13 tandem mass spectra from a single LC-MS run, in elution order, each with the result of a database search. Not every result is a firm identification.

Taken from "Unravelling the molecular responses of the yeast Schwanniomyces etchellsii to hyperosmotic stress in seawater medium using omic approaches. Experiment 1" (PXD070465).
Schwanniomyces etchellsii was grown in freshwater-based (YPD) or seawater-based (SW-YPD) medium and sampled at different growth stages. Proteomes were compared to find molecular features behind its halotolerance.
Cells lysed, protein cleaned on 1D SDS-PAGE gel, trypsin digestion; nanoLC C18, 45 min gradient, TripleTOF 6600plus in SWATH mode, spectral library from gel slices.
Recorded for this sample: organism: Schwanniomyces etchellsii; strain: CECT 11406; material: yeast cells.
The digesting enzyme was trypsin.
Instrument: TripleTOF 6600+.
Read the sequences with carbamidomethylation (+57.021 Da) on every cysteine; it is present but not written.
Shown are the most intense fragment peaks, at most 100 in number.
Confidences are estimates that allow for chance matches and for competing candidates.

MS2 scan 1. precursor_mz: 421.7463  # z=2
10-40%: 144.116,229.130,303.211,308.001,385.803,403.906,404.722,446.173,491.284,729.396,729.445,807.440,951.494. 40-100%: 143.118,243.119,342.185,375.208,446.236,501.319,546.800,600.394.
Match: no peptide assigned

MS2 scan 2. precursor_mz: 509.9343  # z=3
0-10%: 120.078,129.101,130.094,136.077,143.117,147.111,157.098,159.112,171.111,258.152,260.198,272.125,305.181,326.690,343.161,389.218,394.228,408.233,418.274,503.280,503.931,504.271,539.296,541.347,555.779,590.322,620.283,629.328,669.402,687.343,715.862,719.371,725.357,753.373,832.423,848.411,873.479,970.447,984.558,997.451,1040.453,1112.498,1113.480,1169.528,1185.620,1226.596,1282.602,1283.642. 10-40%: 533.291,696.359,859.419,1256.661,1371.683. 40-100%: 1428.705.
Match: VGDANSPIRDNEIK
Match confidence: 85%
Also possible: none found
Mods: none
Explained peaks: [(129.101, "a2"), (147.111, "y1"), (157.098, "b2"), (260.198, "y2"), (272.125, "b3"), (343.161, "b4"), (503.280, "y4"), (503.931, "p-H2O(3+)"), (725.357, "int. PIRDNE"), (984.558, "y8"), (1185.620, "y10"), (1256.661, "y11"), (1371.683, "y12"), (1428.705, "y13")]

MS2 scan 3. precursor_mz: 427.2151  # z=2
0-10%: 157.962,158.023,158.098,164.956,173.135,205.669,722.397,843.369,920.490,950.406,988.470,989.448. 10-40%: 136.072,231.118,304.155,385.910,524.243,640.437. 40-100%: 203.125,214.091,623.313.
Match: MVVDAYR
Match confidence: 60%
Also possible: none found
Explained peaks: [(203.125, "a2"), (231.118, "b2"), (524.243, "y4"), (623.313, "y5"), (722.397, "y6")]

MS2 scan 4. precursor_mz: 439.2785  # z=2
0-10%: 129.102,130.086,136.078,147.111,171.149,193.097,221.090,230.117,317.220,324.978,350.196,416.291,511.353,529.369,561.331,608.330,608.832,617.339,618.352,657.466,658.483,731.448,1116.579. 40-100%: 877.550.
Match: GYKLVGIK
Match confidence: 98%
Also possible: none found
Mods: none
Explained peaks: [(129.102, "y1-H2O"), (130.086, "y1-NH3"), (136.078, "immonium Y"), (147.111, "y1"), (193.097, "a2"), (221.090, "b2"), (317.220, "y3"), (416.291, "y4"), (529.369, "y5"), (561.331, "b5"), (618.352, "b6"), (657.466, "y6"), (731.448, "b7"), (877.550, "p")]

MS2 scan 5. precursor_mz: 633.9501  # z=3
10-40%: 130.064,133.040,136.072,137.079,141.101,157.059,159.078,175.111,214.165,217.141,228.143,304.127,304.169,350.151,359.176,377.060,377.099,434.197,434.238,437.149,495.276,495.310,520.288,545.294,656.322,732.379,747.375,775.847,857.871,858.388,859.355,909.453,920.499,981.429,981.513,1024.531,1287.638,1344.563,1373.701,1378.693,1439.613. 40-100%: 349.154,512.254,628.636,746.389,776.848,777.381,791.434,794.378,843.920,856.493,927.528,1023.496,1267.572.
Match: unknown

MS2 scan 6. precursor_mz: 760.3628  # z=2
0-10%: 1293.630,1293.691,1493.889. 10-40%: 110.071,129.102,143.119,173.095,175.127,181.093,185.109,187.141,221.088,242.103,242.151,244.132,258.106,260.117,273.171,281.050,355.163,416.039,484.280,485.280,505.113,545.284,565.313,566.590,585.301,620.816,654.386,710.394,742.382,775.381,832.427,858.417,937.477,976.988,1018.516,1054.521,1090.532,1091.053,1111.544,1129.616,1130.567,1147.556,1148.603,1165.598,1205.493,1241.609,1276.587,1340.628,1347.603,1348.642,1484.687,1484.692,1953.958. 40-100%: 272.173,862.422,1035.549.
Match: KDAGNVEDDLTNTK
Match confidence: 35%
Also possible: none found
Explained peaks: [(129.102, "y1-H2O"), (244.132, "b2"), (355.163, "b4-NH3"), (585.301, "b6"), (1276.587, "y12")]

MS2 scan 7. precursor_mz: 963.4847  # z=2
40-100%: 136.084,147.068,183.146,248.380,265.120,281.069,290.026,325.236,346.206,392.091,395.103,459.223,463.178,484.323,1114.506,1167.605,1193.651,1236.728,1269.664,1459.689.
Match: unassigned

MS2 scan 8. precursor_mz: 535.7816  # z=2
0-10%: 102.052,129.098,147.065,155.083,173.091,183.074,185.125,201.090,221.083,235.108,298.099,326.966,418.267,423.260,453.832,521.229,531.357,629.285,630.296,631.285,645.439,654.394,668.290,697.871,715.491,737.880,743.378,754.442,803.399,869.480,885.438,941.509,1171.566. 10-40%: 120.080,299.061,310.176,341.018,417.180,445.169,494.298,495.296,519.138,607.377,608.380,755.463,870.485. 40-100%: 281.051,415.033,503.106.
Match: unknown

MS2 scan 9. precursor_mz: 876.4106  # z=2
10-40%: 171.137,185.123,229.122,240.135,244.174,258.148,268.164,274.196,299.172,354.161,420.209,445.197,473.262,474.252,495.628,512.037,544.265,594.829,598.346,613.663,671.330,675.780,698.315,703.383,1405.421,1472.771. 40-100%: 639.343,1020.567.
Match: not identified

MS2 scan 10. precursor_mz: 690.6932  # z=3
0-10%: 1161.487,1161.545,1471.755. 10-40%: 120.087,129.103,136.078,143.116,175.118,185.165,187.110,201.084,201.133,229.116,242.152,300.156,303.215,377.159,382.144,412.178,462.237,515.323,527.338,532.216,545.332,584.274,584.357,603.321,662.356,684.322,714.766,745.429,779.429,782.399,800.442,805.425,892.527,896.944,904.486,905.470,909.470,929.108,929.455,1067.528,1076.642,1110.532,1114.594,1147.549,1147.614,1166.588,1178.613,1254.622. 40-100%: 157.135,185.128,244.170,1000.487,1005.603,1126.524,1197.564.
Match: TPGPSPLMAASGVVNNAYVPK
Match confidence: 85%
Also possible: none found
Mods: none
Explained peaks: [(129.103, "y1-H2O"), (136.078, "immonium Y"), (244.170, "y2"), (805.425, "y7"), (904.486, "y8"), (905.470, "b10-H2O"), (1067.528, "b12"), (1147.614, "y11"), (1166.588, "b13")]

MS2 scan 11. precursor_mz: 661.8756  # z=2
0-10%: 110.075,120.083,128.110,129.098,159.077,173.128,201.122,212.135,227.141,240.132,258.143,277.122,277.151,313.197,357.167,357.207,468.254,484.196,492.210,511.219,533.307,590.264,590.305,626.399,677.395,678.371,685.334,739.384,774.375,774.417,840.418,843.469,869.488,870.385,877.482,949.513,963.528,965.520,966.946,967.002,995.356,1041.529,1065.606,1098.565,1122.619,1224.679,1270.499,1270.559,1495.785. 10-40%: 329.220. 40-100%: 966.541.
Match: VTGVPFSYLLAR
Match confidence: 70%
Also possible: none found
Explained peaks: [(120.083, "immonium F"), (159.077, "int. TG"), (173.128, "a2"), (201.122, "b2"), (240.132, "b3-H2O"), (258.143, "b3"), (277.151, "int. YL"), (329.220, "a4"), (357.207, "b4"), (533.307, "y9(2+)"), (869.488, "y7"), (949.513, "y8-NH3"), (966.541, "y8"), (1065.606, "y9"), (1122.619, "y10")]

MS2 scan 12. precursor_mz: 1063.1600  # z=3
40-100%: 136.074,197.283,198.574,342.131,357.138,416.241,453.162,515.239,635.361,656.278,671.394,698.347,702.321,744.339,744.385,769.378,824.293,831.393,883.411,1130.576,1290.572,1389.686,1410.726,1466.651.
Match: FAWWAAEEEGLIGSNYYAANLSPEENQK
Match confidence: 60%
Also possible: none found
Explained peaks: [(136.074, "immonium Y"), (515.239, "int. AWWA"), (744.339, "y6"), (831.393, "y7"), (1290.572, "b11")]

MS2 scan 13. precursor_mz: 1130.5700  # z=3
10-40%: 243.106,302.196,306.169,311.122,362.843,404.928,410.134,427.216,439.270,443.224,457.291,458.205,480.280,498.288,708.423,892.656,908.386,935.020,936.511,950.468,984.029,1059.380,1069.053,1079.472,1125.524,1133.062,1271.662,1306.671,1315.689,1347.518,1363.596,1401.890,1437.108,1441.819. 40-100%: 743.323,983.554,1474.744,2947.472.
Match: NTNISETFDELCPISEVISALRVESQPNVK
Match confidence: 60%
Also possible: none found
Explained peaks: [(427.216, "int. PISE"), (443.224, "b4"), (458.205, "int. CPIS"), (743.323, "b7-NH3"), (935.020, "y17(2+)"), (983.554, "y18(2+)"), (1306.671, "y23-H2O(2+)"), (1315.689, "y23(2+)"), (2947.472, "y26")]